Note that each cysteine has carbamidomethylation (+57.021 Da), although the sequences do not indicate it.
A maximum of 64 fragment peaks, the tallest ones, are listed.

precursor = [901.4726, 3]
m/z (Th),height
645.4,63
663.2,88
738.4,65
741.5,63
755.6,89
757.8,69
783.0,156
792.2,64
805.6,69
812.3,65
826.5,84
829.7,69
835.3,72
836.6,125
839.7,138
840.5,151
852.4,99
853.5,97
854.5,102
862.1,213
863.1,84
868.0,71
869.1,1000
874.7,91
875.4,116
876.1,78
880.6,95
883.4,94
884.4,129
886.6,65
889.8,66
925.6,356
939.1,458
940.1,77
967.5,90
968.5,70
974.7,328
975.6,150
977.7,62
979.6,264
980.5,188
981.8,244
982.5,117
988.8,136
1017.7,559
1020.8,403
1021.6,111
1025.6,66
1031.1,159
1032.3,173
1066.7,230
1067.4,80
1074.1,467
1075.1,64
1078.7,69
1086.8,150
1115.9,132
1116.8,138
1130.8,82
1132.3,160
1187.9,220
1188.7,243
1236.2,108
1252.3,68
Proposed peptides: {"LGMGLVALAGAAIGIQQSFYTVDGGHR": "90%"}
PTMs: none
Theoretical neutral mass: 2701.4010 Da
Error: -1.9 ppm
Matched intensity: 23%
Bond coverage: 8 of 26
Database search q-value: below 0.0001
From protein: Prohibitin (A0A8W8K0N9)
Species: Magallana gigas
Neutral mass: 2701.396 Da
Peak labels: 741.5 y7+, 755.6 b8+, 783.0 y14++ or b17++, 826.5 b9+ or b18++, 839.7 y15++, 883.4 b10+, 939.1 y18++, 974.7 y19++, 981.8 b20++, 1025.6 b12+, 1031.1 y20++, 1032.3 b21++, 1066.7 y21++

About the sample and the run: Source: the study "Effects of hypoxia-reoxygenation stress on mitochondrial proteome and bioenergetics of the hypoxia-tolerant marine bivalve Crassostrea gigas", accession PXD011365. Sample species: Magallana gigas. Protein digestion was performed with trypsin. Fragment m/z values are accurate only to about 0.5.